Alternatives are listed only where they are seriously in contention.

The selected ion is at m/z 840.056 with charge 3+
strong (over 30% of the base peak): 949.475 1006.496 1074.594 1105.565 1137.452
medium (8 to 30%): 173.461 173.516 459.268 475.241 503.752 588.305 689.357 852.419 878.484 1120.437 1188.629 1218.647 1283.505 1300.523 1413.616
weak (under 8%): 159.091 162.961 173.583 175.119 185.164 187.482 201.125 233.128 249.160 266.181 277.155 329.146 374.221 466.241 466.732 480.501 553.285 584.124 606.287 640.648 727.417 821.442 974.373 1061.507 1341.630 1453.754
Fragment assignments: 159.091 W immonium, 175.119 y1, 201.125 b2, 249.160 internal YL-CO, 277.155 internal YL, 459.268 y4, 466.241 y8-H2O++, 466.732 y8-NH3++, 475.241 y8++, 503.752 y9++, 553.285 y10++, 588.305 y5, 689.357 y6, 852.419 y7, 949.475 y8, 1006.496 y9, 1105.565 y10, 1120.437 b10-NH3, 1137.452 b10, 1218.647 y11, 1300.523 b11, 1413.616 b12
Peptide: VTGDEWGDNYYLVGPYTEQGVR
ID confidence: 99%
Alternative assignments: n/a
Formula: C113H160N28O38
Theoretical neutral mass: 2517.1448 Da
Cleavages seen: 11 of 21
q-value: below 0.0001
Neutral mass: 2517.146 Da

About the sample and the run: This one is from Sus scrofa. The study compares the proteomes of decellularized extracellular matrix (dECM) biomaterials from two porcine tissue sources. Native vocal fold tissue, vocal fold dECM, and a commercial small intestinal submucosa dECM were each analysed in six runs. Experimental condition: material: vocal fold; treatment: decellularized. Digested with trypsin. Source instrument: Orbitrap Fusion.